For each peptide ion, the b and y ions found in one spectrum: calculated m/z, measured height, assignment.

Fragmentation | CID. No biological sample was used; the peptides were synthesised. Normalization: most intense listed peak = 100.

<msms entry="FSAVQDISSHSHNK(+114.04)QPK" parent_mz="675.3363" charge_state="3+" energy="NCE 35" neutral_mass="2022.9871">
<MZ>235.108 244.166 306.145 364.706 372.224 405.213 433.236 476.752 533.272 536.757 580.273 588.797 614.362 632.313 648.299 648.802 688.855 705.823 728.405 746.369 761.383 810.398 826.892 848.415 859.932 865.464 890.922 895.451 935.447 939.448 952.496 1072.506 1089.555 1263.619</MZ>
<relInt>8 7 12 1 4 13 3 16 8 3 2 11 7 51 12 20 33 6 11 100 6 97 4 2 58 4 13 76 6 40 4 2 2 1</relInt>
<ann>"b2" "y2" "b3" "y5^2" "y3" "b4" "y6^2" "y7^2" "b5" "b10^2" "b11^2" "y9^2" "y4" "y10^2" "b6" "b12^2" "y11^2" "b13^2" "y5" "y12^2" "b7" "y13^2" "b14^2" "b8" "y14^2" "y6" "b15^2" "y15^2" "b9" "b16^2" "y7" "b10" "y8" "y10"</ann>
</msms>

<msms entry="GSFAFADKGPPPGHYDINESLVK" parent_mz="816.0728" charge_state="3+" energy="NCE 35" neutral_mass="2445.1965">
<MZ>246.181 288.174 292.129 345.195 359.265 363.166 446.297 459.251 489.738 510.235 538.264 540.782 575.340 581.272 586.790 609.312 615.301 637.822 683.831 686.349 689.383 696.299 734.875 765.362 783.402 802.467 824.394 875.960 879.418 881.415 917.494 933.473 936.439 968.992 978.468 1000.961 1042.526 1044.477 1075.521 1078.045 1080.557 1101.019 1150.553 1151.579 1172.573 1217.616 1229.595 1274.638 1371.690 1468.743 1565.796 1622.817</MZ>
<relInt>3 2 6 4 2 9 11 1 2 6 4 1 3 6 2 20 3 1 36 20 11 18 70 18 77 25 4 59 5 20 35 49 6 98 8 15 100 14 7 47 45 20 21 21 2 5 11 7 18 7 2 3</relInt>
<ann>"y2" "y5^2" "b3" "y6^2" "y3" "b4" "y4" "y8^2" "b10^2" "b5" "b11^2" "y9^2" "y5" "b6" "b12^2" "y10^2" "b13^2" "y11^2" "b14^2" "y12^2" "y6" "b7" "y13^2" "b15^2" "y14^2" "y7" "b8" "y16^2" "b17^2" "b9" "y8" "y17^2" "b18^2" "y18^2" "b10" "b19^2" "y19^2" "b20^2" "b11" "y20^2" "y9" "b21^2" "b22^2" "y21^2" "b12" "y10" "b13" "y11" "y12" "y13" "y14" "y15"</ann>
</msms>

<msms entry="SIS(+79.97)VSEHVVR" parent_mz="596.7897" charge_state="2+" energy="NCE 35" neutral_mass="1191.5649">
<MZ>175.119 201.123 274.187 320.182 363.698 368.122 373.256 410.665 413.233 460.200 467.190 496.732 509.734 510.315 553.274 554.222 639.357 683.265 726.389 820.324 825.458 919.392 992.456 1018.461</MZ>
<relInt>6 10 15 1 7 12 15 9 15 2 4 75 9 35 9 11 21 1 100 3 37 10 14 12</relInt>
<ann>"y1" "b2" "y2" "y5^2" "y6^2" "b3" "y3" "b7^2" "y7^2" "b8^2" "b4" "y8^2" "b9^2" "y4" "y9^2" "b5" "y5" "b6" "y6" "b7" "y7" "b8" "y8" "b9"</ann>
</msms>

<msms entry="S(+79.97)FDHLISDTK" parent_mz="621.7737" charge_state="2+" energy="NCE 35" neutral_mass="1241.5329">
<MZ>248.160 282.155 315.074 338.697 363.187 397.168 407.227 430.101 450.219 464.740 498.197 538.275 548.721 563.304 567.160 676.388 680.244 793.328 813.446 880.360 928.473 995.387 1096.435</MZ>
<relInt>67 4 24 2 9 3 35 6 28 31 10 27 11 100 13 17 15 14 18 8 52 56 13</relInt>
<ann>"y2" "y5^2" "b2" "y6^2" "y3" "b6^2" "y7^2" "b3" "y4" "y8^2" "b8^2" "y9^2" "b9^2" "y5" "b4" "y6" "b5" "b6" "y7" "b7" "y8" "b8" "b9"</ann>
</msms>

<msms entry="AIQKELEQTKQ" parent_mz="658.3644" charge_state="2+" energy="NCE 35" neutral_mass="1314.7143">
<MZ>275.171 313.187 342.208 373.706 376.219 438.227 441.282 470.759 502.275 504.278 521.282 566.304 570.325 585.330 622.846 633.320 683.409 746.404 812.451 875.447 940.510 1003.542 1041.557 1131.600 1169.652</MZ>
<relInt>37 37 3 1 32 1 18 4 8 53 8 57 38 27 16 53 67 49 100 63 59 57 91 23 68</relInt>
<ann>"y2" "b3" "b6^2" "y6^2" "y3" "y7^2" "b4" "b8^2" "y8^2" "y4" "b9^2" "y9^2" "b5" "b10^2" "y10^2" "y5" "b6" "y6" "b7" "y7" "b8" "y8" "b9" "y9" "b10"</ann>
</msms>

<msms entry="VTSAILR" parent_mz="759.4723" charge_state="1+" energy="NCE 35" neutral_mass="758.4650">
<MZ>288.203 359.193 401.287 472.324 559.356 585.361 660.404</MZ>
<relInt>17 43 17 100 23 26 8</relInt>
<ann>"y2" "b4" "y3" "y4" "y5" "b6" "y6"</ann>
</msms>

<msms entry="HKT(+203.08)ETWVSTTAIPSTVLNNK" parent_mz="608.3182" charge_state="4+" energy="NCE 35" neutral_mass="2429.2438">
<MZ>294.179 344.703 362.514 375.199 436.745 488.283 493.733 520.263 528.806 570.288 579.330 581.625 586.783 587.351 648.330 686.025 688.399 699.331 723.349 765.069 775.431 779.891 800.378 871.933 872.484 922.457 930.989 971.991 985.568 986.458 1056.605</MZ>
<relInt>1 1 1 9 76 21 7 100 2 2 3 3 9 9 8 11 7 2 42 1 6 38 1 1 83 6 2 4 5 3 2</relInt>
<ann>"y5^2" "y6^2" "b7^3" "y3" "y8^2" "y4" "b6^2" "b12^3" "y10^2" "b3" "y11^2" "b14^3" "b8^2" "y5" "b16^3" "b17^3" "y6" "b4" "b11^2" "y19^3" "y7" "b12^2" "b5" "b14^2" "y8" "b15^2" "y17^2" "b16^2" "y9" "b6" "y10"</ann>
</msms>